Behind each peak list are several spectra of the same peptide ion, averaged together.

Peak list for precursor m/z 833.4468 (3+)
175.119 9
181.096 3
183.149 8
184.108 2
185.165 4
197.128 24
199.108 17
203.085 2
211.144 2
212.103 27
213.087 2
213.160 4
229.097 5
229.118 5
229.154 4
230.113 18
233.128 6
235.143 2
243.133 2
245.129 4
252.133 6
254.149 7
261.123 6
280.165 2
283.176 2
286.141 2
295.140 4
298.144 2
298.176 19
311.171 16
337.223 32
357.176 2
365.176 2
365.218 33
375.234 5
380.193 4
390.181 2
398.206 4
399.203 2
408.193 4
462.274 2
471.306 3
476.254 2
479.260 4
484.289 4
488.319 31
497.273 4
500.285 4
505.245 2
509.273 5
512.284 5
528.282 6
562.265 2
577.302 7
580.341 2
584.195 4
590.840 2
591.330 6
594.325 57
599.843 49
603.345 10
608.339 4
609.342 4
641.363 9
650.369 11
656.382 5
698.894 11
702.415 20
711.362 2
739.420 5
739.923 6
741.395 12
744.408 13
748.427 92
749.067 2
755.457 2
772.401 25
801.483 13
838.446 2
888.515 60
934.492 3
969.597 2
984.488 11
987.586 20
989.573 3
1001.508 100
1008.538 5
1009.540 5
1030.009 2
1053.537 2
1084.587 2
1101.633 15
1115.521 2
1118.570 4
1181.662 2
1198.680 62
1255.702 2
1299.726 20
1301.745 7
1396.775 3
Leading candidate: (bio)-LTGMAFRVPTPNVSVVDLTVR
Confidence: 0.99
Other candidates: none
Calculated monoisotopic mass: 2497.3185 Da
Intensity explained: 55%
Residues the ladder does not order: L1-R7, T19-V20
Fragment annotation:
748.43 → y14^2
1198.68 → y11
888.52 → y8
599.84 → y11^2
488.32 → y4
212.10 → internal-PN
197.13 → internal-VP
702.42 → y6
1299.73 → y12
987.59 → y9
298.18 → internal-VPT
199.11 → internal-PT
311.17 → internal-PNV
1101.63 → y10
801.48 → y7
698.89 → y13^2
650.37 → y12^2
603.35 → y5
641.36 → y12-H2O^2
175.12 → y1
739.92 → y14-H2O^2 13C
591.33 → y11-NH3^2
509.27 → internal-PTPNV
739.42 → y14-H2O^2
229.12 → internal-DL
375.23 → y3
398.21 → internal-PNVS
497.27 → internal-PNVSV
181.10 → internal-PT-H2O
1396.78 → y13
399.20 → internal-PNVS 13C
184.11 → internal-PN-CO
590.84 → y11-H2O^2
203.09 → internal-MA
1181.66 → y11-NH3
280.17 → internal-VPT-H2O

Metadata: The origin of the sample is Escherichia coli. For these spectra the fragmentation method was HCD.